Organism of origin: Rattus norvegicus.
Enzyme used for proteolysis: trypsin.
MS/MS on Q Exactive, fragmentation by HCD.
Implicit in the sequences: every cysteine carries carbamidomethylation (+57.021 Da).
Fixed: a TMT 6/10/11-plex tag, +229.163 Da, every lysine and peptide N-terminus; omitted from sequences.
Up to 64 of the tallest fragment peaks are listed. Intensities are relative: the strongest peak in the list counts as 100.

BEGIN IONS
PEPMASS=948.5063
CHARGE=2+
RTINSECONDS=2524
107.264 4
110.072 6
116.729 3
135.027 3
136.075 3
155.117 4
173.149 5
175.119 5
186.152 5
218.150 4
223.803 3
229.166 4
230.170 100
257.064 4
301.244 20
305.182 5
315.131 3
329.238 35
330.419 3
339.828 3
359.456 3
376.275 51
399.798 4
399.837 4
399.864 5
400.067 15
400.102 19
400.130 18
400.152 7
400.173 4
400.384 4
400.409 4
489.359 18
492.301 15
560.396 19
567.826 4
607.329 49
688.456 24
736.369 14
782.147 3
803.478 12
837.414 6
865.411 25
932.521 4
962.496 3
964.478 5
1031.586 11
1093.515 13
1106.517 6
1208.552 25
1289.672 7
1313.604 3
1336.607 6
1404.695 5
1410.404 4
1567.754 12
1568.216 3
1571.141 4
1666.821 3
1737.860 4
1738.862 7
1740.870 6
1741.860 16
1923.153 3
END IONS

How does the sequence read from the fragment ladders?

The precursor ion (m/z 948.5063, charge 2+) has a neutral mass of 1894.998 Da.

With water plus a proton (19.018) as the starting point, the y ladder from the C-terminus reads:
y1 376.275: +357.257 = K(+229.16)
y2 489.359: +113.084 = L/I
y3 560.396: +71.037 = A
y4 688.456: +128.060 = Q
y5 803.478: +115.022 = D
y6 932.521: +129.043 = E
y7 1031.586: +99.065 = V
y9 1289.672: +258.086 = tentatively E + E
y10 1404.695: +115.023 = D
y11 1567.754: +163.059 = Y
Delta mass, final y ion to intact peptide (MH+): 328.25 = V with the terminal +229.16

b ions read from the N-terminal end; the starting point is a proton (1.007):
b1 329.238: +328.231 = V with the terminal +229.16
b2 492.301: +163.063 = Y
b3 607.329: +115.028 = D
b4 736.369: +129.040 = E
b5 865.411: +129.042 = E
b6 964.478: +99.067 = V
b7 1093.515: +129.037 = E
b8 1208.552: +115.037 = D
b9 1336.607: +128.055 = Q
From the final b ion to the full peptide (MH+, water subtracted): 541.39 = an unresolved gap

The matched sequence, VYDEEVEDQALK, has a theoretical mass of 1894.993 Da. These steps cannot tell L from I.

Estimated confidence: high
Peak assignments: 376.275 (y1 +K), 489.359 (y2 +L), 560.396 (y3 +A), 688.456 (y4 +Q), 803.478 (y5 +D), 932.521 (y6 +E), 1031.586 (y7 +V), 1289.672 (y9 +EE), 1404.695 (y10 +D), 1567.754 (y11 +Y), 329.238 (b1 +V), 492.301 (b2 +Y), 607.329 (b3 +D), 736.369 (b4 +E), 865.411 (b5 +E), 964.478 (b6 +V), 1093.515 (b7 +E), 1208.552 (b8 +D), 1336.607 (b9 +Q), 301.244 (a1), 837.414 (a5), 315.131 (int. DQA), 136.075 (imm Y), 230.170 (whole tag)